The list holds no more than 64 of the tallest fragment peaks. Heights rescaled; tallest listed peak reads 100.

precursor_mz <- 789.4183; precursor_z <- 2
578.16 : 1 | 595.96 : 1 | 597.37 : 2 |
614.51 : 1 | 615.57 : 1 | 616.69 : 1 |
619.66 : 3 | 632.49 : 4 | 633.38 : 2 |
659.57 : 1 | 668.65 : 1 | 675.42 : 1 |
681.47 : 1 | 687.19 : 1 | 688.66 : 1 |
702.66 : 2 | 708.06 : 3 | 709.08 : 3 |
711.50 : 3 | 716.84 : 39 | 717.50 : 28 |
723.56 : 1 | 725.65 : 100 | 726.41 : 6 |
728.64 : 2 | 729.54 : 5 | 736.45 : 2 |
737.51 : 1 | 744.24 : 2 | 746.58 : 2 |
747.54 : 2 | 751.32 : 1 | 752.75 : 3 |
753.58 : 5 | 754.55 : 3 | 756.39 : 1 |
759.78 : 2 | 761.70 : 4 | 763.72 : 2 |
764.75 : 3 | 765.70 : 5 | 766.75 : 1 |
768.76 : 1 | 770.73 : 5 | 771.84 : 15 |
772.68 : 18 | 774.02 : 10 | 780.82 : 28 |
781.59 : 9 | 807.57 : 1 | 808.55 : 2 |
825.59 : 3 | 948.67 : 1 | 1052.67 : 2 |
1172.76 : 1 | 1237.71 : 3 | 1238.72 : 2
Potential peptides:
* [Acetyl]-AGR[Methyl]GGAARPNGPAAGNK, probability 98%
PTMs: acetylation on the N-terminus and methylation on R3; Formula: C64H108N26O21; Explained intensity: 26%; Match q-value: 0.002; Precursor neutral mass: 1576.822 Da
Peak assignments:
ion	m/z
y14^2+	619.66
y8-17	711.50
b16^2+	716.84
b8-17	736.45
b8-17 M+1	737.51
b8	753.58
b8 M+1	754.55
prec-18^2+	780.82
y9	825.59
y14	1237.71
y14 M+1	1238.72

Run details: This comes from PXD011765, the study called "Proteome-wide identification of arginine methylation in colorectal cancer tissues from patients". The origin of the sample is Homo sapiens. Recorded for this sample: material: colon tumour tissue, pooled from 10 patients; clinical group: colorectal cancer stage II and III. Proteins were subjected to digestion with trypsin. The instrument was LTQ Orbitrap Velos, and the fragmentation method was CID. Fragment masses are of low resolution, good to about 0.5 m/z.